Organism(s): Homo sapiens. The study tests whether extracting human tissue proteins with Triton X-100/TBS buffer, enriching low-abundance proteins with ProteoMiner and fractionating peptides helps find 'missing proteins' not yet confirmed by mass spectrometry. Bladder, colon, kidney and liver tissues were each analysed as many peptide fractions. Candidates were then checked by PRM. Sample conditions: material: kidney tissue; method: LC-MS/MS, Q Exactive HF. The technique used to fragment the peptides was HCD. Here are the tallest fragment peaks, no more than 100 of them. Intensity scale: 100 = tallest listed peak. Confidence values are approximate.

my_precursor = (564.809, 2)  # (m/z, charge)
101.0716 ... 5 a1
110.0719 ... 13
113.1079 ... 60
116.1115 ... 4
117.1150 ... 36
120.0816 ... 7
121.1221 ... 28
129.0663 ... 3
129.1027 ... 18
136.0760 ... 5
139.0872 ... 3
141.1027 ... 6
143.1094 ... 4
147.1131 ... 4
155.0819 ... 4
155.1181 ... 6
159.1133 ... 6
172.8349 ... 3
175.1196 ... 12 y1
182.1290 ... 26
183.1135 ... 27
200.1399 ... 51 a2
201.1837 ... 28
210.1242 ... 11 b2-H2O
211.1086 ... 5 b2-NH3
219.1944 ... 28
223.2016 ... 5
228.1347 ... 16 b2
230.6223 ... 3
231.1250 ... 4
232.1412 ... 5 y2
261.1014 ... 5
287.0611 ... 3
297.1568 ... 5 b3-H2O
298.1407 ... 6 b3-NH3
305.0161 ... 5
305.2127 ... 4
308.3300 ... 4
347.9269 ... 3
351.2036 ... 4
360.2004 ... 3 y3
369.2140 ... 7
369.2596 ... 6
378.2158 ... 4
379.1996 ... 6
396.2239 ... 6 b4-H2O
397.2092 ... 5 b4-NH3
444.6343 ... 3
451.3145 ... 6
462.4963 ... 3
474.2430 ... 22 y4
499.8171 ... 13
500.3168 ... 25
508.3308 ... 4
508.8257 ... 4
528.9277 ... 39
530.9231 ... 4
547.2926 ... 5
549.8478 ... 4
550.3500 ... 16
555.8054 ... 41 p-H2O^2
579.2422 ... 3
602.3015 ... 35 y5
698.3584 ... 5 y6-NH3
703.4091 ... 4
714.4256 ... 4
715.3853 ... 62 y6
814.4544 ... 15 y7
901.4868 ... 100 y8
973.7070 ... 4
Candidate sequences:
#1 QVSVLQNQGR (99%)
Calculated mass: 1127.6047 Da | Share of listed intensity explained: 44% | Backbone bonds with an ion: 8 of 9 | Protein match: Delta-1-pyrroline-5-carboxylate synthase (ALDH18A1, P54886) | Position in protein: 101-110 | Organism: Homo sapiens | Order not fixed by the main ion series: Q1-V2